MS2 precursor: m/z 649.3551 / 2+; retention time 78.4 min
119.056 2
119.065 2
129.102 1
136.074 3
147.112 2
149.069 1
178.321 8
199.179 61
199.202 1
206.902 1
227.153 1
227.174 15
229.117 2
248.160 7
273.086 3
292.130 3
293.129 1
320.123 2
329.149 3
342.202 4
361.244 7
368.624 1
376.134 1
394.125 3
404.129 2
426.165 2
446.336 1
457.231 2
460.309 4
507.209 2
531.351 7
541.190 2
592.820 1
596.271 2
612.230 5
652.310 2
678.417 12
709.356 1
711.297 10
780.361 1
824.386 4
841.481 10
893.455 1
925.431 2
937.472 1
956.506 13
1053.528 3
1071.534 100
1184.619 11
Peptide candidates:
  LIDDYFAVITK: 99%
Molecular formula: C62H96N12O18
Monoisotopic mass: 1296.6966 Da
Precursor error: -0.7 ppm
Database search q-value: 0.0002
Measured neutral mass: 1296.696 Da
Stretches of unproven order: none
Explained peaks: 129.102 = y1-18; 136.074 = immonium Y; 147.112 = y1; 199.179 = a2; 227.174 = b2; 229.117 = internal-ID; 248.160 = y2; 342.202 = b3; 361.244 = y3; 394.125 = internal-DDY; 426.165 = internal-DYF; 457.231 = b4; 460.309 = y4; 507.209 = internal-IDDY; 531.351 = y5; 541.190 = internal-DDYF; 592.820 = y10(2+); 678.417 = y6; 841.481 = y7; 937.472 = b8; 956.506 = y8; 1053.528 = y9-18; 1071.534 = y9; 1184.619 = y10

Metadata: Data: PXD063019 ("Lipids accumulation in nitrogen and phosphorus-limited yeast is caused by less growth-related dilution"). Organisms in this study: Yarrowia lipolytica and Rhodotorula toruloides. Conditions of this sample: strain: IFO0880; material: cells; method: label-free data-dependent acquisition, Orbitrap Fusion Lumos. Digestion: trypsin. Fragmentation used: HCD.